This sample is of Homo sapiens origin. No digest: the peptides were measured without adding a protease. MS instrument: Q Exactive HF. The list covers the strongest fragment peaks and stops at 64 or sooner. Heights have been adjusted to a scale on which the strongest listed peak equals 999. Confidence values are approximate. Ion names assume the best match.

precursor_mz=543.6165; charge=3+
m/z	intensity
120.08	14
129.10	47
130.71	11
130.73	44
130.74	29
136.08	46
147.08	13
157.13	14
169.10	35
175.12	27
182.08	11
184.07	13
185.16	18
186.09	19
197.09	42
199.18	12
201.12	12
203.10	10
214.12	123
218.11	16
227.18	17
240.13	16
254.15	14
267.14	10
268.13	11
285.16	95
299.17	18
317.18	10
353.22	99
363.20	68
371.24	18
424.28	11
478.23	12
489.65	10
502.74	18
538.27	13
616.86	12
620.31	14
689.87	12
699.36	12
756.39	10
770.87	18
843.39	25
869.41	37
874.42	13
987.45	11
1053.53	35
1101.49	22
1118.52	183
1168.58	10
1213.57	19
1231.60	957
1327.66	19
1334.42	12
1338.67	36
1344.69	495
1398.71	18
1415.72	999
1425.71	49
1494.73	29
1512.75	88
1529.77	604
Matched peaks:
y1 +R 175.12
y3 +ST 363.20
y4 +D 478.23
y9^2 502.74
y10 +N 1118.52
y11 +I 1231.60
y12 +I 1344.69
y13 +A 1415.72
y14 +N 1529.77
b2 +VN 214.12
b3 +A 285.16
y7-NH3 843.39
y9-NH3 987.45
y10-NH3 1101.49
y12-NH3 1327.66
y13-NH3 1398.71
y13-H2O^2 699.36
y14-NH3 1512.75
y14-H2O^2 756.39
b2-NH3 197.09
b3-H2O 267.14
b3-NH3 268.13
int(NA) 186.09
int(II-CO) 199.18
int(II) 227.18
int(NAI) 299.17
Sequence: VNAIINSGPREDSTR
Match confidence: 0.99
Also possible: none
Elemental formula: C66H113N23O25
Error: -0.1 ppm
Share of listed intensity explained: 83%
Bonds covered: 9 of 14
Species: Homo sapiens
Order taken from the database: S7-E11, S13-T14